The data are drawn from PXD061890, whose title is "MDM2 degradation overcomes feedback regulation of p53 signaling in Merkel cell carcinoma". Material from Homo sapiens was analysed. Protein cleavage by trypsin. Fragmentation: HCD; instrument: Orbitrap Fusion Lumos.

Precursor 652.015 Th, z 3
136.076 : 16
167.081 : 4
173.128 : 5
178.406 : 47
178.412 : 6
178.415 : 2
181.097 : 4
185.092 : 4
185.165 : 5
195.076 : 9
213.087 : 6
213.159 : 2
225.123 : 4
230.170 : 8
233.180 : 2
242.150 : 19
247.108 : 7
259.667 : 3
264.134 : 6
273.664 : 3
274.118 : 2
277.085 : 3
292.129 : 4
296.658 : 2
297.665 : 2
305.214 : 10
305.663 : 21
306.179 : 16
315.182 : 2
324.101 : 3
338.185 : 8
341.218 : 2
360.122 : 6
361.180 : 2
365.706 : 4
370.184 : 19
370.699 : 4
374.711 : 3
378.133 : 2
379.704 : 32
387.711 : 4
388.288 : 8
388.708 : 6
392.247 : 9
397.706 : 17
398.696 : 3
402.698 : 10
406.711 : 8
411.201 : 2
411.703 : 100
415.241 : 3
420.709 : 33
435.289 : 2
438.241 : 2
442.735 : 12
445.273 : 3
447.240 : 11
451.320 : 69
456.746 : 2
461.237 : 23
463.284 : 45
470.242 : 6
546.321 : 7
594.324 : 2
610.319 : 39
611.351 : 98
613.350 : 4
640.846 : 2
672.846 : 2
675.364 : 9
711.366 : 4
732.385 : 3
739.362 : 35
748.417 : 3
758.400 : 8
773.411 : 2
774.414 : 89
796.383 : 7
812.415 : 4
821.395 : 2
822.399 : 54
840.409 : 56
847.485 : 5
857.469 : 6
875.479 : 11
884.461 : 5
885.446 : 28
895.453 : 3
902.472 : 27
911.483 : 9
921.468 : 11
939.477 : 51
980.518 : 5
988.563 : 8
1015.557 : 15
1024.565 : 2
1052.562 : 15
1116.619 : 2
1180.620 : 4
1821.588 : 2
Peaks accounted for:
136.076 → Y immonium
185.165 → int(VL-CO)
213.159 → int(VL)
242.150 → int(LQ)
264.134 → int(QY-CO)
277.085 → int(M[Oxidation]E)
292.129 → int(QY)
297.665 → y2-NH3++
305.214 → intact tag
306.179 → y2++
324.101 → int(YC[Carbamidomethyl])
341.218 → int(VLQ)
360.122 → int(M[Oxidation]ET-H2O)
378.133 → int(M[Oxidation]ET)
387.711 → y3++
392.247 → b1
435.289 → a2
445.273 → b2-H2O
451.320 → y1
463.284 → b2
546.321 → b3-CH4SO
594.324 → y2-NH3
610.319 → b3
611.351 → y2
675.364 → b4-CH4SO
711.366 → a4
739.362 → b4
774.414 → y3
812.415 → a5
822.399 → b5-H2O
840.409 → b5
875.479 → b6-CH4SO
884.461 → y4-H2O
885.446 → y4-NH3
902.472 → y4
911.483 → a6
921.468 → b6-H2O
939.477 → b6
988.563 → b7-CH4SO
1015.557 → y5
1024.565 → a7
1052.562 → b7
1116.619 → b8-CH4SO
1180.620 → b8
Best hit: [TMTpro]-SAM[Oxidation]ETVLQYC[Carbamidomethyl]K[TMTpro]
How sure: 0.99
Modifications: a TMTpro tag on the N-terminus, oxidation on M3, carbamidomethylation on C10 and a TMTpro tag on K11 | Chemical formula: C72[13C]14H142N16[15N]4O26S2 | Calculated mass: 1953.0197 Da | Share of listed intensity explained: 61% | Cleavages seen: 10 of 10 | From protein: Supervillin (SVIL, O95425) | Location: 2082-2092 | Residues whose order the peaks leave open: none